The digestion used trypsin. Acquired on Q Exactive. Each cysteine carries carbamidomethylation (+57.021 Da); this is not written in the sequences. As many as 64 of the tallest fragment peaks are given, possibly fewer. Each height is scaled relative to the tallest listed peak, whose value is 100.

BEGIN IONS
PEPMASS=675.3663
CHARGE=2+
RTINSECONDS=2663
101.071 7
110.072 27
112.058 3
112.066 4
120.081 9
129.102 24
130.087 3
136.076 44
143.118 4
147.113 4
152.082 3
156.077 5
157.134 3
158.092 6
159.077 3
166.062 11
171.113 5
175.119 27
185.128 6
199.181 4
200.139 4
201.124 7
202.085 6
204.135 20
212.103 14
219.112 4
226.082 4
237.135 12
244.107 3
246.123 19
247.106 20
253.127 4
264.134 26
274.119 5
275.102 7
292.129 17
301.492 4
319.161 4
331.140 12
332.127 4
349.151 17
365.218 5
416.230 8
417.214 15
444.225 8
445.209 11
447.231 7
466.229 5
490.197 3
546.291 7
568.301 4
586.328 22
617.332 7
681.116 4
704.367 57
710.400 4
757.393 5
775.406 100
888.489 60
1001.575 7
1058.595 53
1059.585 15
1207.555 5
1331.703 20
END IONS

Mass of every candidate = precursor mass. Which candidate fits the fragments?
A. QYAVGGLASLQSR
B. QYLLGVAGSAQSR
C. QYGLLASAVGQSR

Answer C: QYGLLASAVGQSR. Ion matches (b and y): 5 for A, 4 for B and 10 for C.

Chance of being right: 0.99
Fragment annotation:
- y1+, 175.119
- y4+, 447.231
- y6+, 617.332
- y7+, 704.367
- y8+, 775.406
- y9+, 888.489
- y10+, 1001.575
- y11+, 1058.595
- b2+, 292.129
- b3+, 349.151
- y1-NH3+, 158.092
- y8-H2O+, 757.393
- b2-H2O+, 274.119
- b2-NH3+, 275.102
- b3-H2O+, 331.140
- b3-NH3+, 332.127
- b4-H2O+, 444.225
- b4-NH3+, 445.209
- a1+, 101.071
- a2+, 264.134
- int. GL-CO, 143.118
- int. LA-CO, 157.134
- int. AS, 159.077
- int. GL, 171.113
- int. LA, 185.128
- imm Y, 136.076